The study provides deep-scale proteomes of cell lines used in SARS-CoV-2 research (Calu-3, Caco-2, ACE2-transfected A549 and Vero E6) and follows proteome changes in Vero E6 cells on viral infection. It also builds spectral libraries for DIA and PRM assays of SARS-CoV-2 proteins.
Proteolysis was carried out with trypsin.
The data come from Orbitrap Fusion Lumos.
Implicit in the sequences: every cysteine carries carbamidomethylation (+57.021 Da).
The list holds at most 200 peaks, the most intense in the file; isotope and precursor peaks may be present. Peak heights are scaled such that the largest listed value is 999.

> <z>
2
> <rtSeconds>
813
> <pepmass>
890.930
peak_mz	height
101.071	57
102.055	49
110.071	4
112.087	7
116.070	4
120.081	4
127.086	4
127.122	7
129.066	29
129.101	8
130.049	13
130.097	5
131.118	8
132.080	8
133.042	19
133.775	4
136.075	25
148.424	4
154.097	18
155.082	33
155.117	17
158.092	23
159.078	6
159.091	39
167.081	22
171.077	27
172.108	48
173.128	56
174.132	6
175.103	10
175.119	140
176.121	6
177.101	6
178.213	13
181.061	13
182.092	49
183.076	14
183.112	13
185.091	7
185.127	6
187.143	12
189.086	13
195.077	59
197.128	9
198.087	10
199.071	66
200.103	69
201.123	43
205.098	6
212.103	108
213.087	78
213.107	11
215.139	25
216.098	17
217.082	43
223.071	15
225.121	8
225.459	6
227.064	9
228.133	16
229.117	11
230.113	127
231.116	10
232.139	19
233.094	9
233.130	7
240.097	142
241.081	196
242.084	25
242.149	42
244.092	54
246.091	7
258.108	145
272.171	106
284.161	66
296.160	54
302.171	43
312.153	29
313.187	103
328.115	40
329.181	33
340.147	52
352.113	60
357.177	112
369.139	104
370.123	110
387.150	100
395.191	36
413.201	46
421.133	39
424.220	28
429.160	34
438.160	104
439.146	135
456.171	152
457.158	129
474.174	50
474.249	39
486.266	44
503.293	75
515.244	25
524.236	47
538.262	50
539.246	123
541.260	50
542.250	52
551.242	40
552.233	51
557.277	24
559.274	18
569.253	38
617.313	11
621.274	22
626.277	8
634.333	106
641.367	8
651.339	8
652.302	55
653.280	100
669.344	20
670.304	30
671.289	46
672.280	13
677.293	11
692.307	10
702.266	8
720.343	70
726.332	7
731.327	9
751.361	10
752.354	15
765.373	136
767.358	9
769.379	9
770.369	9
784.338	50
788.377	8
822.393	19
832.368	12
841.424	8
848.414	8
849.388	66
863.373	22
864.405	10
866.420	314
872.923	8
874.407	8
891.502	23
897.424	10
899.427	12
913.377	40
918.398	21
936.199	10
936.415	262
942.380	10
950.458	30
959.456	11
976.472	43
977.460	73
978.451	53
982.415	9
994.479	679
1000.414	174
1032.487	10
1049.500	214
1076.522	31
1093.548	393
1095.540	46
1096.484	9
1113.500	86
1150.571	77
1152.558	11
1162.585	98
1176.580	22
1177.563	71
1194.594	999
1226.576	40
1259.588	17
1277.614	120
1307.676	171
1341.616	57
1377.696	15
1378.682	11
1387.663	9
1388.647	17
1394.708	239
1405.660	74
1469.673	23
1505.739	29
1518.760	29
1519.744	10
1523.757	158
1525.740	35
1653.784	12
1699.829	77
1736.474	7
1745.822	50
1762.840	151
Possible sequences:
1. QEESITVQTMMNTLR (99%)
Chemical formula: C72H125N21O27S2
Bonds covered: 11 of 14
Measured neutral mass: 1779.845 Da
Order taken from the database: Q1-E2, N12-L14
Peak identities: 175.12 y1, 503.29 y4, 634.33 y5, 765.37 y6, 866.42 y7, 994.48 y8, 1093.55 y9, 1194.59 y10, 1307.68 y11, 1394.71 y12, 1523.76 y13, 258.11 b2, 387.15 b3, 158.09 y1-NH3, 486.27 y4-NH3, 617.31 y5-NH3, 848.41 y7-H2O, 849.39 y7-NH3, 976.47 y8-H2O, 977.46 y8-NH3, 1076.52 y9-NH3, 1176.58 y10-H2O, 1177.56 y10-NH3, 1377.70 y12-NH3, 1505.74 y13-H2O, 240.10 b2-H2O, 241.08 b2-NH3, 369.14 b3-H2O, 370.12 b3-NH3, 456.17 b4-H2O, 457.16 b4-NH3, 569.25 b5-H2O, 670.30 b6-H2O, 671.29 b6-NH3, 769.38 b7-H2O, 897.42 b8-H2O, 101.07 a1, 230.11 a2, 173.13 internal SI-CO, 183.11 internal SI-H2O, 187.14 internal IT-CO, 189.09 internal ES-CO, 197.13 internal IT-H2O, 198.09 internal NT-H2O, 199.07 internal ES-H2O, 201.12 internal SI, 205.10 internal TM-CO, 215.14 internal IT, 216.10 internal NT, 217.08 internal ES, 228.13 internal VQ, 233.09 internal TM, 246.09 internal MN, 284.16 internal SIT-H2O, 302.17 internal SIT, 329.18 internal TVQ, 102.06 Imm-E, 112.09 Imm-R-NH3, 174.13 internal SI-CO iso1, 176.12 y1 iso1, 231.12 a2 iso1, 242.08 b2-NH3 iso1